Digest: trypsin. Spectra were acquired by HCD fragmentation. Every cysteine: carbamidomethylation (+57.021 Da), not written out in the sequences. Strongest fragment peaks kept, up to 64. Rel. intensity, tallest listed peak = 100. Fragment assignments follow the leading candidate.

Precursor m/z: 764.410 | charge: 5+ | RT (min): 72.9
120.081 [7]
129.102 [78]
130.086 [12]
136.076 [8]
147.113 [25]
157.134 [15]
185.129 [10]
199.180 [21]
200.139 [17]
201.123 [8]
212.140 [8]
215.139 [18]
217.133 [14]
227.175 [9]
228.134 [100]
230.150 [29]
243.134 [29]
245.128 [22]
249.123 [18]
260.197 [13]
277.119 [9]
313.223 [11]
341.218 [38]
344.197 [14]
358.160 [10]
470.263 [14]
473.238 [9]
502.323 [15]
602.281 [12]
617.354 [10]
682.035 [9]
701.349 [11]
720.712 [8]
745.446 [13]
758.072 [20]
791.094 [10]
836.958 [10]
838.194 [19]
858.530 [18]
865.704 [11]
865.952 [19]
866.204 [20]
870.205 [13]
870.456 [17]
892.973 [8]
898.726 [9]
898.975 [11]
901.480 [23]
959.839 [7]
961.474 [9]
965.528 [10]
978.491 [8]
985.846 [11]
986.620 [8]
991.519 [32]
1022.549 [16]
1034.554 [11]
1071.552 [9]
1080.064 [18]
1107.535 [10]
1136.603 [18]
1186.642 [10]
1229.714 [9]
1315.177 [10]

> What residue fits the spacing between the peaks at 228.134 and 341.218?
Gap 113.084: leucine or isoleucine (L/I), residue mass 113.084.

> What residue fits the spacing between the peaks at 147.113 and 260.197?
The two peaks differ by 113.084; this matches leucine or isoleucine (L/I), residue mass 113.084.

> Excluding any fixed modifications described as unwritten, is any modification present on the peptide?
Yes. Modification entry: carbamylation on the N-terminus.

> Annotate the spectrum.
y1 +K = 147.113, y2 +L = 260.197, y4 +EL = 502.323, y5 +D = 617.354, y6 +K = 745.446, y7 +L = 858.530, y8 +K = 986.620, y10 +NE = 1229.714, y14++ = 836.958, y15++ +E = 901.480, y16++ +K = 965.528, y17++ +N = 1022.549, y17+++ = 682.035, y18++ +D = 1080.064, y19++ +I = 1136.603, y19+++ = 758.072, y20+++ +V = 791.094, y22++ +EE = 1315.177, y25+++ +PFV = 991.519, b2 +[Carbamyl]-AL = 228.134, b3 +I = 341.218, b4 +E = 470.263, y1-H2O = 129.102, y1-NH3 = 130.086, y15-NH3++ = 892.973, y18-NH3++ = 1071.552, a2 = 200.139, a3 = 313.223, int LI-CO = 199.180, int SL = 201.123, int TK-H2O = 212.140, int IE-CO = 215.139, int PF-CO = 217.133, int LI = 227.175, int TK = 230.150, int IE = 243.134, int PF = 245.128, int FT = 249.123, int EF = 277.119, int PFV = 344.197, int VEE = 358.160, int PFVE = 473.238, int PFVEE = 602.281, int PFVEEV = 701.349, immonium F = 120.081

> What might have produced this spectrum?
[Carbamyl]-ALIEFTKPFVEEVIDNKENSLENEKLKDELLK
Confidence: 99%

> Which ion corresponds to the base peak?
m/z 228.134 represents b2, namely the first 2 residues (AL), charge 1+.

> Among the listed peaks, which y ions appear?
y1, y2, y4, y5, y6, y7, y8, y10, y14, y15, y16, y17, y18, y19, y20, y22 and y25.

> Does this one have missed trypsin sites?
Missed sites: 3, after K17, K25 and K27.